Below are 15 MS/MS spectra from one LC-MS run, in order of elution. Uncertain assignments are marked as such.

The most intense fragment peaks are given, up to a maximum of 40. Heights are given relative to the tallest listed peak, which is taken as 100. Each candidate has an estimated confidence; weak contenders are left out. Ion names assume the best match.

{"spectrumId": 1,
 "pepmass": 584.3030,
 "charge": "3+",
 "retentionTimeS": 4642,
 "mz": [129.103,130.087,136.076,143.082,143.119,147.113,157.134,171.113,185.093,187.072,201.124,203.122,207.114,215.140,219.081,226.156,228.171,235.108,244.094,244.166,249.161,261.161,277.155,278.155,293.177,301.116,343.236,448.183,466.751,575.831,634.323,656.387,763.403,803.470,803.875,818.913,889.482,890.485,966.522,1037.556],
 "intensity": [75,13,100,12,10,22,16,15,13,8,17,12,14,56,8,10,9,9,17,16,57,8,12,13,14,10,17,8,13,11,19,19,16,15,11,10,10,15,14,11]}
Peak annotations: 147.11 (y1 +K), 293.18 (y5++), 656.39 (y6 +A), 966.52 (y8 +YF), 1037.56 (y9 +A), 575.83 (y10++ +L), 818.91 (y15++), 171.11 (b2 +LG), 129.10 (y1-H2O), 130.09 (y1-NH3), 143.12 (a2), 244.09 (GEG internal), 301.12 (GEN internal), 136.08 (imm Y)
Assignment: LGEGENLAYFAPANRK selected as M+1
P(correct): 60%
Other contenders: LGEGEN(deam)LAYFAPANRK - 30%

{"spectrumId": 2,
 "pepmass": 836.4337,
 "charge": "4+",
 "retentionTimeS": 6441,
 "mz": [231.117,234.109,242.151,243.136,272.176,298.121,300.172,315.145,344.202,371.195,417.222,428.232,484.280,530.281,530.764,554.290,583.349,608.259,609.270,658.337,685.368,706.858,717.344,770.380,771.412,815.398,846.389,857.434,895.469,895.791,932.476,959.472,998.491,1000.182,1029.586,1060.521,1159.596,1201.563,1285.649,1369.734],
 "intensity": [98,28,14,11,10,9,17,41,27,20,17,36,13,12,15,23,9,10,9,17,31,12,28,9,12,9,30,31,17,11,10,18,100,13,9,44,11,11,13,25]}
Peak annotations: 417.22 (y3 +QNR), 717.34 (y5 +YH), 846.39 (y6 +E), 959.47 (y7 +L), 1060.52 (y8 +T), 530.76 (y8++), 1159.60 (y9 +V), 1369.73 (y11 +PL), 685.37 (y11++), 1285.65 (y22++), 857.43 (y22+++), 231.12 (b2 +VM), 344.20 (b3 +I), 530.28 (b4 +W), 658.34 (b5 +Q), 242.15 (QI internal), 243.14 (LE internal), 272.18 (IW-CO internal), 300.17 (IW internal), 315.15 (WQ internal), 428.23 (IWQ internal)
Assignment: VMIWQIPEHGLHSNISEPLVTLEYHQNR selected as M+2
P(correct): 85%

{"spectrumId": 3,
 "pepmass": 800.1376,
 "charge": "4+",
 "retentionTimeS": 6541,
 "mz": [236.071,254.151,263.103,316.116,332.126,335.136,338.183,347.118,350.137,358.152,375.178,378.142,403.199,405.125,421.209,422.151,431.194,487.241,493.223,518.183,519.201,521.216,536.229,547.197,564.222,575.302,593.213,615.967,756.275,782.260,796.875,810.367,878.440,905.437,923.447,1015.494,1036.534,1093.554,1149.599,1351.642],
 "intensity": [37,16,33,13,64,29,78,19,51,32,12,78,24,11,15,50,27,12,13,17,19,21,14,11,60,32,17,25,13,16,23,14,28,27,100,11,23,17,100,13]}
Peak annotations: 338.18 (y2 +YR), 878.44 (y7), 1015.49 (y8 +H), 796.88 (y13++), 615.97 (y16+++ +PGV), 810.37 (b7), 923.45 (b8 +L), 1036.53 (b9 +L), 1093.55 (b10 +G), 1351.64 (b12 +EE), 905.44 (b8-H2O), 254.15 (PGV internal), 316.12 (GEE internal)
Assignment: ELEHVDSLLGEEPGVYLEGDHPTINDYR selected as M+1
P(correct): 90%

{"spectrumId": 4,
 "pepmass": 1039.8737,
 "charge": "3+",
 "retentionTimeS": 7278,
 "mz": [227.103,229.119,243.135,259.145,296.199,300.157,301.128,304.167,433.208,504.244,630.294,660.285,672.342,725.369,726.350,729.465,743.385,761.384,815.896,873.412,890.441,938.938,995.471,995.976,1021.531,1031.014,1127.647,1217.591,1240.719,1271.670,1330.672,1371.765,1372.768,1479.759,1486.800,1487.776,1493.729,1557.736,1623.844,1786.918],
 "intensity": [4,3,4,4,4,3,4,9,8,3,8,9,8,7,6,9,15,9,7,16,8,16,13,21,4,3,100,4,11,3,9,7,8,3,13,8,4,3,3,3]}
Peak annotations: 729.47 (y7), 1127.65 (y11), 1240.72 (y12 +I), 1371.77 (y13 +M), 1486.80 (y14 +D), 1623.84 (y15 +H), 1786.92 (y16 +Y), 304.17 (b3 +GFV), 433.21 (b4 +E), 504.24 (b5 +A), 761.38 (b7 +EK), 1217.59 (b11), 1330.67 (b12 +I), 1493.73 (b13 +Y), 815.90 (b14++ +H), 873.41 (b15++ +D), 938.94 (b16++ +M), 995.47 (b17++ +I), 743.39 (b7-H2O), 229.12 (VE internal), 300.16 (VEA internal), 301.13 (YH internal), 995.98 (b17++ isotope), 1372.77 (y13 isotope)
Assignment: GFVEAEKDNNLIYHDMIPSVDTLAVIGR selected as M+1
P(correct): 90%

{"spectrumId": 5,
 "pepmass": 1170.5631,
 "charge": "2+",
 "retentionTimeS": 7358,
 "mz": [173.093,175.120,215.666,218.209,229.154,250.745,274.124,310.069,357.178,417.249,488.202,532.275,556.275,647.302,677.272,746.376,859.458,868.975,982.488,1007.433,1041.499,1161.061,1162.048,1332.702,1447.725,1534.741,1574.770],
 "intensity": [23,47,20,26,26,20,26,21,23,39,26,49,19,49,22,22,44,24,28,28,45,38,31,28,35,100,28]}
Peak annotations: 175.12 (y1 +R), 417.25 (y3 +IE), 532.28 (y4 +D), 647.30 (y5 +D), 746.38 (y6 +V), 859.46 (y7 +I), 1332.70 (y11), 1447.73 (y12 +D), 1534.74 (y13 +S), 982.49 (y17++), 677.27 (b6), 1007.43 (b9 +KSD), 1161.06 (p-H2O++), 274.12 (C(cam)I internal)
Assignment: IFDDADKSDLSC(cam)IIVDDIER selected as M+1
P(correct): 99%

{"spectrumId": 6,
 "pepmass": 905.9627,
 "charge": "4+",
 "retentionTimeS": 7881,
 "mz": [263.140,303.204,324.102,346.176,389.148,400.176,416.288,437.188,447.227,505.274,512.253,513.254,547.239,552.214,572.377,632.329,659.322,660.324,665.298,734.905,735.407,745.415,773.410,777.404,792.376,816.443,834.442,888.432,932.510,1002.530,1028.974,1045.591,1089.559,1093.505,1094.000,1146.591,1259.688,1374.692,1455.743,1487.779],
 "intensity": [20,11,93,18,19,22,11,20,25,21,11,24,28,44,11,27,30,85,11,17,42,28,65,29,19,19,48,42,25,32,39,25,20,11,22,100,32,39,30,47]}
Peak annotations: 834.44 (y7), 1028.97 (y17++), 1093.51 (y18++ +E), 932.51 (b8), 1045.59 (b9 +L), 1002.53 (b17++), 1094.00 (y18++ isotope)
Assignment: LLKEGYEVLYLIEPVDEYC(cam)MQSLPEFEGKK selected as M+1
P(correct): 60%

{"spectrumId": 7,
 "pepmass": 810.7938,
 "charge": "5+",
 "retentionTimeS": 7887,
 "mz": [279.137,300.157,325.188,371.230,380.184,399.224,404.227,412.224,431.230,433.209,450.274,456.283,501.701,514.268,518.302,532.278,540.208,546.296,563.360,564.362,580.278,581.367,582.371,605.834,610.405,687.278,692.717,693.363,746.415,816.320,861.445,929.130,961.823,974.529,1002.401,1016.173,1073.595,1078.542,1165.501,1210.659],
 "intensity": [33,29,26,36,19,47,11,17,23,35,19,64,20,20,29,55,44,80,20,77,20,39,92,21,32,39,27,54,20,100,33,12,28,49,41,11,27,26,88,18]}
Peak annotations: 404.23 (y3 +QTR), 746.42 (y7), 861.45 (y8 +D), 431.23 (y8++), 974.53 (y9 +L), 1073.60 (y10 +V), 1210.66 (y11 +H), 605.83 (y11++), 961.82 (y25+++), 1016.17 (y26+++ +Y), 540.21 (b5), 687.28 (b6 +F), 816.32 (b7 +E), 1002.40 (b8 +W), 501.70 (b8++)
Assignment: HSEDAFEWYVNNMHHEEDELILVHVLDSAAIQTR selected as M+2
P(correct): 85%

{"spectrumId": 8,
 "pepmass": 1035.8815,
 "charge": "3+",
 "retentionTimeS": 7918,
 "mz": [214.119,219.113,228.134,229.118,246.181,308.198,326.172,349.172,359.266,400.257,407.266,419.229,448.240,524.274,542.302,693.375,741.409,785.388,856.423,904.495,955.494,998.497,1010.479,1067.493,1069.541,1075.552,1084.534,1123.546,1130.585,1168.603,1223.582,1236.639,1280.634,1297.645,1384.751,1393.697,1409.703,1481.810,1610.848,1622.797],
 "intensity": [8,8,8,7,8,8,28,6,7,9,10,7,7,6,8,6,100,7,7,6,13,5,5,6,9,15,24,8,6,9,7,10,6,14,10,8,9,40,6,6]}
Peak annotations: 246.18 (y2 +VK), 359.27 (y3 +L), 1075.55 (y9), 1384.75 (y12 +PLV), 1481.81 (y13 +P), 741.41 (y13++), 1610.85 (y14 +E), 214.12 (b2 +VN), 998.50 (b9), 1069.54 (b10 +A), 1168.60 (b11 +V), 1297.65 (b12 +E), 1622.80 (b15 +PVE), 1280.63 (b12-NH3), 219.11 (FA internal), 229.12 (VE internal), 308.20 (PPL internal), 326.17 (VEP internal), 407.27 (PPLV internal), 524.27 (PPSLE internal)
Assignment: VNPPSLENFAVEPVEPPLVC(cam)EQGEILVK selected as M+2
P(correct): 90%

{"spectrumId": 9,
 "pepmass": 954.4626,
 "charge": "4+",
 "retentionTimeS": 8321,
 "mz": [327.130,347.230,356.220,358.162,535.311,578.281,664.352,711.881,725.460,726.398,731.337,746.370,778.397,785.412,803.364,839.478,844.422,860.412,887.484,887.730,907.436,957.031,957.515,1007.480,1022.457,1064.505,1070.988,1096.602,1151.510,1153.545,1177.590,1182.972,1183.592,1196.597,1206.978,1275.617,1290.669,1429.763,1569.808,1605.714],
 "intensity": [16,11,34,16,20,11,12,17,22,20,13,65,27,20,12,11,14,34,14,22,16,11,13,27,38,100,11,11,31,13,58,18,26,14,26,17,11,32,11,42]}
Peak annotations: 347.23 (y3 +LSK), 535.31 (y5 +ST), 664.35 (y6 +E), 778.40 (y7 +N), 907.44 (y8 +E), 1022.46 (y9 +D), 1151.51 (y10 +E), 1605.71 (y14), 803.36 (y14++), 1070.99 (y18++), 358.16 (b3 +LDE), 1275.62 (b22++)
Assignment: LDENGLFNIDKVESVFEKMPEDIEDENESTLSK selected as M+1
P(correct): 85%

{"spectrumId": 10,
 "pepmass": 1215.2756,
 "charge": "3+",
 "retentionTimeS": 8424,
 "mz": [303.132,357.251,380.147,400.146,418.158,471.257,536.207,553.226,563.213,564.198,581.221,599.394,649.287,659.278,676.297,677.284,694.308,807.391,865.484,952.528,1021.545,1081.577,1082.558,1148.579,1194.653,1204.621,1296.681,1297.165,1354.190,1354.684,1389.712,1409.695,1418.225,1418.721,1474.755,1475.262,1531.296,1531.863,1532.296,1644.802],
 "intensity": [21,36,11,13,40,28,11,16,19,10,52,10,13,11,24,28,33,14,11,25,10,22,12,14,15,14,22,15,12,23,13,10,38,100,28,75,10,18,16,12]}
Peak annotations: 357.25 (y3 +PLK), 599.39 (y5 +NK), 865.48 (y7 +HE), 952.53 (y8 +S), 1081.58 (y9 +E), 1194.65 (y10 +I), 1296.68 (y22++), 1354.19 (y23++ +D), 1389.71 (y24++ +A), 1418.23 (y25++ +G), 1474.76 (y26++ +I), 1531.30 (y27++ +I), 303.13 (b3 +SNT), 418.16 (b4 +D), 581.22 (b5 +Y), 694.31 (b6 +I), 807.39 (b7 +I), 1409.70 (y25-NH3++), 400.15 (b4-H2O), 563.21 (b5-H2O), 564.20 (b5-NH3), 676.30 (b6-H2O), 677.28 (b6-NH3), 553.23 (a5), 380.15 (TDY internal), 1354.68 (y23++ isotope), 1418.72 (y25++ isotope), 1475.26 (y26++ isotope)
Assignment: SNTDYIIGADSVLHESEDLFQLIESHENKPLK selected as M+2
P(correct): 85%

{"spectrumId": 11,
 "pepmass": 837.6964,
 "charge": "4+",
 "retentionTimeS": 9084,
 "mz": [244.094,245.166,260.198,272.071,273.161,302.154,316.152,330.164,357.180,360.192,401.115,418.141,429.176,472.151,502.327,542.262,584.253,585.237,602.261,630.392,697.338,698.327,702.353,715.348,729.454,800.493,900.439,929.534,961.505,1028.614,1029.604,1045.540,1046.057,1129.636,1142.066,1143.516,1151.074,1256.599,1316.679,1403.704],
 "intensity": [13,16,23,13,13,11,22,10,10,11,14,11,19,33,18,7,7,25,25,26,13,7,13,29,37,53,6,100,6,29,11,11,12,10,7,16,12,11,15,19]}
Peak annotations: 260.20 (y2 +IK), 502.33 (y4 +EL), 630.39 (y5 +Q), 729.45 (y6 +V), 800.49 (y7 +A), 929.53 (y8 +E), 1028.61 (y9 +V), 418.14 (b3 +QC(cam)E), 602.26 (b5 +AL), 715.35 (b6 +L), 1143.52 (b10), 1256.60 (b11 +L), 272.07 (b2-NH3), 401.12 (b3-NH3), 472.15 (b4-NH3), 584.25 (b5-H2O), 585.24 (b5-NH3), 697.34 (b6-H2O), 698.33 (b6-NH3), 1151.07 (b21-NH3++), 244.09 (QD internal), 357.18 (QDL internal), 429.18 (GQQD internal)
Assignment: QC(cam)EALLGQQDLFLSKEEVGATVEAVQELIK selected as M+2
P(correct): 90%

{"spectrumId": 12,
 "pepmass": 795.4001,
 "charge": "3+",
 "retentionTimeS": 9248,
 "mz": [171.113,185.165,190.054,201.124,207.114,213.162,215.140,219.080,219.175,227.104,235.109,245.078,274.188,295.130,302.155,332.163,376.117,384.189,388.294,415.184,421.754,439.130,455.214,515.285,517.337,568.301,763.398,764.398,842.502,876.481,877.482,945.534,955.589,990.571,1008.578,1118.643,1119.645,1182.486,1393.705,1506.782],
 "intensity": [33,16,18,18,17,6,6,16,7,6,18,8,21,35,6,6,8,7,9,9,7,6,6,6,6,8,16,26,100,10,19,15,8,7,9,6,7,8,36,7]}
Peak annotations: 388.29 (y3 +IKK), 517.34 (y4 +E), 842.50 (y7 +PEV), 421.75 (y7++), 955.59 (y8 +I), 1118.64 (y9 +Y), 1393.71 (y11 +C(cam)D), 1506.78 (y12 +I), 171.11 (b2 +GI), 415.18 (b4 +ED), 332.16 (MLS internal), 376.12 (EDM internal), 439.13 (C(cam)DY internal), 455.21 (PEVE internal), 568.30 (PEVEI internal), 1119.65 (y9 isotope)
Assignment: GIEDMLSMIC(cam)DYIPEVEIKK selected as M+1
P(correct): 90%

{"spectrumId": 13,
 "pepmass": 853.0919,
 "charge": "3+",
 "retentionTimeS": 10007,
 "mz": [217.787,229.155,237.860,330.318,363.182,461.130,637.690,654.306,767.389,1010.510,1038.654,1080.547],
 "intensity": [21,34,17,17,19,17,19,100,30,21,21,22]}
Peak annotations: 363.18 (y3 +GMR), 654.31 (y6 +GAY), 767.39 (y7 +L), 1080.55 (y10 +AEL)
Assignment: AEEYTDVNELQALAELLGAYGMR selected as M+1
P(correct): 60%

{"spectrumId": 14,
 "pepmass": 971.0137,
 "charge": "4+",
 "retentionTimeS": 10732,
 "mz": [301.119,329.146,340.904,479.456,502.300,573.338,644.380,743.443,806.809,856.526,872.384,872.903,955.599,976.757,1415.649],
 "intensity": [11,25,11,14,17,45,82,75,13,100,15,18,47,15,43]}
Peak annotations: 502.30 (y4), 573.34 (y5 +A), 644.38 (y6 +A), 743.44 (y7 +V), 856.53 (y8 +I), 955.60 (y9 +V), 1415.65 (b13), 329.15 (AQE internal)
Assignment: FDFTFGKDTAEGVAQELVSAGLIDGQDLVIVAANLQK selected as M+1
P(correct): 55%

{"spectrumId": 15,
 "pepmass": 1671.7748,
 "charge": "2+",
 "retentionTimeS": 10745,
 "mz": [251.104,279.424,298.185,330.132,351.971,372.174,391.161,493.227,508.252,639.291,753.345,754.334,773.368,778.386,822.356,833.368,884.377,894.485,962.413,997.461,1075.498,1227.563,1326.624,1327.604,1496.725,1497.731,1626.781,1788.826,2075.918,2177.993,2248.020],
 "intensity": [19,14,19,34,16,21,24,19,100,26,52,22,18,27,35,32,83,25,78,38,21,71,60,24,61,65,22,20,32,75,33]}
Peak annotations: 508.25 (y4), 639.29 (y5 +M), 753.35 (y6 +N), 884.38 (y7 +M), 997.46 (y8 +I), 1227.56 (y10 +TE), 1326.62 (y11 +V), 1496.73 (y13 +GL), 1788.83 (y15 +YE), 2075.92 (y18 +GTE), 2248.02 (y20 +AT), 251.10 (b2 +SY), 493.23 (b4 +IE), 822.36 (b7 +EAE), 962.41 (b9-H2O), 1075.50 (b10-H2O), 330.13 (EEA internal), 372.17 (IEE internal), 1497.73 (y13 isotope)
Assignment: SYIEEAESALATGTEYEGLVTEIMNMGFER selected as M+2
P(correct): 90%

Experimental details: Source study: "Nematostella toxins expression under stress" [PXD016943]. Sample: Nematostella vectensis. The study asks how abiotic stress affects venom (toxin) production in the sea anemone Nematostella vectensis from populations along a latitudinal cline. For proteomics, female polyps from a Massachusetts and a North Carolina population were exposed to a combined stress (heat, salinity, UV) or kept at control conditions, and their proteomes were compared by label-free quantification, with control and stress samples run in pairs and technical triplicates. Sample details: material: whole polyps (3 females pooled); strain: North Carolina population; treatment: control (20 °C, normal conditions). The peptides result from digestion with trypsin. The spectra come from Q Exactive, and fragmentation was by HCD.